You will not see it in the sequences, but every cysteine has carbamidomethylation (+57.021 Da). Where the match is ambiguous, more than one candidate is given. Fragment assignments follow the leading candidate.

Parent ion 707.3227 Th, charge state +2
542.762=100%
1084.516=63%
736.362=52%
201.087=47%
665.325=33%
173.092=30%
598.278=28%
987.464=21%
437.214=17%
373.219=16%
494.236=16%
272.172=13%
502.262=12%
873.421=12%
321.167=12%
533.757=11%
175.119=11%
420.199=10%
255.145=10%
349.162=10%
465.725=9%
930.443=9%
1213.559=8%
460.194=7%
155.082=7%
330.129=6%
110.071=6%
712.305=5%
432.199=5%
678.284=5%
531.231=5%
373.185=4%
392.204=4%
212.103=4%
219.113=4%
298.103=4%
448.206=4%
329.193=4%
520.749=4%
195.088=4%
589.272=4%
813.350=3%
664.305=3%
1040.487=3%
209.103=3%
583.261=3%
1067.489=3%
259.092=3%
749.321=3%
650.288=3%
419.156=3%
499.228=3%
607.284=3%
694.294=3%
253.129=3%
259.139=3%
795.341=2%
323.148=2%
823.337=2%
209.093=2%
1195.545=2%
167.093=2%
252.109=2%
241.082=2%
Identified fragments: 175.119 -> y1 | 272.172 -> y2 | 373.219 -> y3 | 502.262 -> y4 | 665.325 -> y5 | 736.362 -> y6 | 873.421 -> y7 | 437.214 -> y7++ | 930.443 -> y8 | 465.725 -> y8++ | 987.464 -> y9 | 494.236 -> y9++ | 1084.516 -> y10 | 542.762 -> y10++ | 1213.559 -> y11 | 607.284 -> y11++ | 201.087 -> b2 | 330.129 -> b3 | 678.284 -> b7 | 749.321 -> b8 | 255.145 -> y2-NH3 | 1067.489 -> y10-NH3 | 533.757 -> y10-H2O++ | 1195.545 -> y11-H2O | 598.278 -> y11-H2O++ | 173.092 -> a2 | 650.288 -> a7 | 155.082 -> internal PG | 167.093 -> internal GH-CO | 195.088 -> internal GH | 209.103 -> internal HA | 212.103 -> internal PGG | 241.082 -> internal EE-H2O | 252.109 -> internal GGH | 259.092 -> internal EE | 323.148 -> internal GGHA | 349.162 -> internal PGGH | 420.199 -> internal PGGHA | 583.261 -> internal PGGHAY | 110.071 -> H immonium
Top hit: AEEPGGHAYETPR
Estimated confidence: 99%
Modifications: none
Share of listed intensity explained: 86%
Bonds covered: 11 of 12
Neutral mass: 1412.631 Da
Residues the ladder does not order: A1-E2

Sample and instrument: Sample from Homo sapiens. Experimental condition: clinical group: histologically normal; time: fetal; material: placenta; extract: basic reversed-phase peptide fractionation; method: basic reversed-phase fractionation, LTQ Orbitrap Elite; fraction: 16. Peptides were produced with trypsin as the protease. The fragments were produced by HCD.